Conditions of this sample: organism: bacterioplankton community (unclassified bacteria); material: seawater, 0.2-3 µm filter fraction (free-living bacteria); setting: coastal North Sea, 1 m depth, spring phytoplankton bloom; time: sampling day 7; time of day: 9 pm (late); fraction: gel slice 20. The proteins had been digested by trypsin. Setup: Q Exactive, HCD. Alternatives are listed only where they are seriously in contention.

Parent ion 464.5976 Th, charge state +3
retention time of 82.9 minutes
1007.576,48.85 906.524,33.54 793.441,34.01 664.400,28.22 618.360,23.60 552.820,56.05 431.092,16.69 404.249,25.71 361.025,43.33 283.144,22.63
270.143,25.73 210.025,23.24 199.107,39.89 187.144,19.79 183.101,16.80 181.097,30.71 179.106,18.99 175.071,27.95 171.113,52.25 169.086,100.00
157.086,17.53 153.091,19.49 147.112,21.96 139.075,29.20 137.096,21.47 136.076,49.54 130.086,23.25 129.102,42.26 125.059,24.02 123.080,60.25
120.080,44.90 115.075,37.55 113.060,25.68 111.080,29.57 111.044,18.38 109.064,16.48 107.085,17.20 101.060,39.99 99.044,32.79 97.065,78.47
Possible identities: {"SSIPTIEFLKEK": "near certain, 99%"}
PTMs: none | Chemical formula: C64H106N14O20 | Mass error: +0.1 ppm | Bond coverage: 8 of 11 | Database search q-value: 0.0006 | Observed mass: 1390.771 Da | Residues the ladder does not order: F8-L9, K10-E11
Peak annotations:
y9^2+	552.820
y8	1007.576
Imm-F	120.080
y1-H2O	129.102
y6	793.441
y7	906.524
y5	664.400
b2	175.071
b3-H2O	270.143
y3	404.249
y1-NH3	130.086
y1	147.112